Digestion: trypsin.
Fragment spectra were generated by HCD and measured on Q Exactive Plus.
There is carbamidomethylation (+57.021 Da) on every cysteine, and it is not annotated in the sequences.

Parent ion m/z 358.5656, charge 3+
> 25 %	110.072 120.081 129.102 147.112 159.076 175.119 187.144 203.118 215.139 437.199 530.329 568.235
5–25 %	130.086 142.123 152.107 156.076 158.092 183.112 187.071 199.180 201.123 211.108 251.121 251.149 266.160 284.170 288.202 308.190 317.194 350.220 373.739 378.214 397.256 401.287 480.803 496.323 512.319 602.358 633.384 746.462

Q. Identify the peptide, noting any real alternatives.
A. LTLLHVLHK
Reliability: almost certain, 99%

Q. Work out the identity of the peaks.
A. 110.072 imm(H); 129.102 y1-18; 130.086 y1-17; 147.112 y1; 187.144 a2; 215.139 b2; 266.160 y2-18; 284.170 y2; 317.194 y5^2; 350.220 LHV internal; 373.739 y6^2; 397.256 y3; 480.803 y8^2; 496.323 y4; 633.384 y5; 746.462 y6

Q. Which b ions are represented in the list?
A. b2.

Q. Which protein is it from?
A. Thromboxane-A synthase (TBXAS1, P24557), residues 491 to 499.

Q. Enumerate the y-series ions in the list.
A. y1, y2, y3, y4, y5, y6 and y8.